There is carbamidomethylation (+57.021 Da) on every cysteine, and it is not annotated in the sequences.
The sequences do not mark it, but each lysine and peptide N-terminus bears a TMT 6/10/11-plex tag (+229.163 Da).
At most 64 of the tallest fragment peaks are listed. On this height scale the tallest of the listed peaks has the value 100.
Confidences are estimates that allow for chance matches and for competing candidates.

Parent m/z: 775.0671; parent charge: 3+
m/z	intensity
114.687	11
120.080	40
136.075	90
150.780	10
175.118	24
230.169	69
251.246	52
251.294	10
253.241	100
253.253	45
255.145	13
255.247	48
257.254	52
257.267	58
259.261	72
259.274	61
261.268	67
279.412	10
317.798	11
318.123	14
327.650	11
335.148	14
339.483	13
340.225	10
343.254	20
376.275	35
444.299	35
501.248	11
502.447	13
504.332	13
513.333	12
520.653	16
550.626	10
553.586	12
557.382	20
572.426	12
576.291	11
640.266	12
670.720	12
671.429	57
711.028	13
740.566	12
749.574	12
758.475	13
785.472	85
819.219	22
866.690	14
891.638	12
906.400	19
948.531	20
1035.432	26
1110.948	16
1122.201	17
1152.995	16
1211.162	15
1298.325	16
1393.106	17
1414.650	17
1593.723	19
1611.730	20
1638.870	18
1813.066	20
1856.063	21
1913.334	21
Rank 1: LTINNYLNLENSEQLCR [0.99]
Modified residues: only the fixed ones; Chemical formula: C96[13C]4H164N27[15N]O33S; Error: -2.0 ppm; Bonds covered: 11 of 16; Residues the ladder does not order: L7-L9, N11-E13, Q14-L15
Annotation:
- 175.118: y1
- 335.148: y2
- 576.291: y4
- 906.400: y7
- 1035.432: y8
- 343.254: b1
- 444.299: b2
- 557.382: b3
- 671.429: b4
- 785.472: b5
- 948.531: b6
- 318.123: y2-NH3
- 136.075: imm(Y)
- 230.169: whole tag

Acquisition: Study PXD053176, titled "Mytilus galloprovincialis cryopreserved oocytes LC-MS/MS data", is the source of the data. Sample from Mytilus galloprovincialis. Sample conditions: material: oocytes; multiplexed conditions: seawater control, DMSO 1.5 M, ethylene glycol 1.5 M, each cryoprotectant with flash freezing or monitored slow freezing; fraction: 5. Cleaved with trypsin. Note that the instrument was LTQ Orbitrap Elite.